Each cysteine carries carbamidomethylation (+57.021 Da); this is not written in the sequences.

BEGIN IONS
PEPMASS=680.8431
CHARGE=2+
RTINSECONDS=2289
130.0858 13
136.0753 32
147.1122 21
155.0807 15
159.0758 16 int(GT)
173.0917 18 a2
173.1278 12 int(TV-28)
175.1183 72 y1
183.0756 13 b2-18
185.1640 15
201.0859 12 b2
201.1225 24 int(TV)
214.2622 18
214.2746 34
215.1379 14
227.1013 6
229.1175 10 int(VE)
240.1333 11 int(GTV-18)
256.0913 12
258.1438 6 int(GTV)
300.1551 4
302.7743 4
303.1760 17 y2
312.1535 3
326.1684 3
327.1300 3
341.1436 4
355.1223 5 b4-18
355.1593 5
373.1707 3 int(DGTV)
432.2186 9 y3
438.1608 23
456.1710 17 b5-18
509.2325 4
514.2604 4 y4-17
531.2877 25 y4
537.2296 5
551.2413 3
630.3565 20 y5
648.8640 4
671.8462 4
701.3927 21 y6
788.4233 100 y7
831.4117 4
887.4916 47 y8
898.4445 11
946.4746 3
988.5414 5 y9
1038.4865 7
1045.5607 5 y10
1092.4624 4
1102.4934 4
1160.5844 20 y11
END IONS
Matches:
* EADGTVSAVVEQR, confident, 99%
Modifications: none
Monoisotopic mass: 1359.6630 Da
Precursor error: +6.3 ppm
Explained intensity: 63%
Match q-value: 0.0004
Neutral mass: 1359.672 Da
Order taken from the database: E1-A2

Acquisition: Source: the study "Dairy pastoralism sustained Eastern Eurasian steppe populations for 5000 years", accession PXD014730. Protein digestion was performed with trypsin. Source instrument: Q Exactive.